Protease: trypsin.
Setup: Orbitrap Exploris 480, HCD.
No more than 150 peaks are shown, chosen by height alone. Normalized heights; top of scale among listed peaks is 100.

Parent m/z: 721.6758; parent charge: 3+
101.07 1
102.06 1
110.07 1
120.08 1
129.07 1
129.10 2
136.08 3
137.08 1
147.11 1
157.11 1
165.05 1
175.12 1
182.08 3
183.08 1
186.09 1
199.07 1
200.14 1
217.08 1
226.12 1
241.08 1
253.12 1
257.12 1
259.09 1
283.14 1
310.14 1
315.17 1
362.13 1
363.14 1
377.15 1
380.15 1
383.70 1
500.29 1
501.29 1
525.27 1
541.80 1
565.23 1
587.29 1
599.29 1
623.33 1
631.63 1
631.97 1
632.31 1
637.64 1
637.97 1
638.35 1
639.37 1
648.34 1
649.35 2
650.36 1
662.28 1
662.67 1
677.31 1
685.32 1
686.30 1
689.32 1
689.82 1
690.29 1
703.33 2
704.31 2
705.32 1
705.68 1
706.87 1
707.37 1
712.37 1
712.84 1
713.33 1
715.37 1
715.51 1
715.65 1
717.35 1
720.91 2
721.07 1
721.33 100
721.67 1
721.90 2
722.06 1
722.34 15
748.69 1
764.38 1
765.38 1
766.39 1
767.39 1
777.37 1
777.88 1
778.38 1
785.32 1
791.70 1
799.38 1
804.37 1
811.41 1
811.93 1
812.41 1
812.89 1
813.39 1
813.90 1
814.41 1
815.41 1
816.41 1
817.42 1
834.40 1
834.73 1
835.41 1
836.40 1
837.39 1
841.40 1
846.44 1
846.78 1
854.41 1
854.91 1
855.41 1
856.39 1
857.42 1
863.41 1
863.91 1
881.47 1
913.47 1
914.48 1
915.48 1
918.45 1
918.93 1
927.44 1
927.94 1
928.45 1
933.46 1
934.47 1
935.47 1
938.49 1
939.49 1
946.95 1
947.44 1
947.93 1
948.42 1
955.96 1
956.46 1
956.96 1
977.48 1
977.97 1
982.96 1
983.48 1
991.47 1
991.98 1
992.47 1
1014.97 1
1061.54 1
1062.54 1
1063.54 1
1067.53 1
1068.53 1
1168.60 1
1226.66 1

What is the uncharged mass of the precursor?
Take the m/z, subtract 1.00728, multiply what remains by 3, and you get 2162.006 Da.

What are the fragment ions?
182.08 is y1 | 253.12 is y2 | 310.14 is y3 | 200.14 is b2 | 315.17 is b3 | 856.39 is b8 | 599.29 is b11^2 | 777.37 is b14^2 | 812.89 is b15^2 | 863.41 is b16^2 | 927.44 is b17^2 | 955.96 is b18^2 | 991.47 is b19^2 | 834.40 is y16-H2O^2 | 804.37 is b15-NH3^2 | 854.41 is b16-H2O^2 | 918.45 is b17-H2O^2 | 918.93 is b17-NH3^2 | 946.95 is b18-H2O^2 | 947.44 is b18-NH3^2 | 982.96 is b19-NH3^2 | 721.67 is precursor^3 | 257.12 is int. AQG | 101.07 is imm Q | 102.06 is imm E | 136.08 is imm Y | 137.08 is imm Y+i | 183.08 is y1+i | 777.88 is b14^2+i | 778.38 is b14^2+2i | 813.39 is b15^2+i | 854.91 is b16-H2O^2+i | 855.41 is b16-H2O^2+2i | 863.91 is b16^2+i | 927.94 is b17^2+i | 947.93 is b18-NH3^2+i | 956.46 is b18^2+i | 956.96 is b18^2+2i | 991.98 is b19^2+i

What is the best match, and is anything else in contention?
AKDYGSYAQGRINEATQGAY
Probability: 99%

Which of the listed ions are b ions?
b2, b3, b8, b11, b14, b15, b16, b17, b18 and b19.

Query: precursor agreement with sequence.
Calculated m/z 721.6749 implies an error of +1.3 ppm.

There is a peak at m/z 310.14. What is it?
The ion observed at m/z 310.14 is y3. It represents the last 3 residues (GAY), charge 1+.

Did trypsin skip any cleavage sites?
Uncut after K2 and R11; total 2.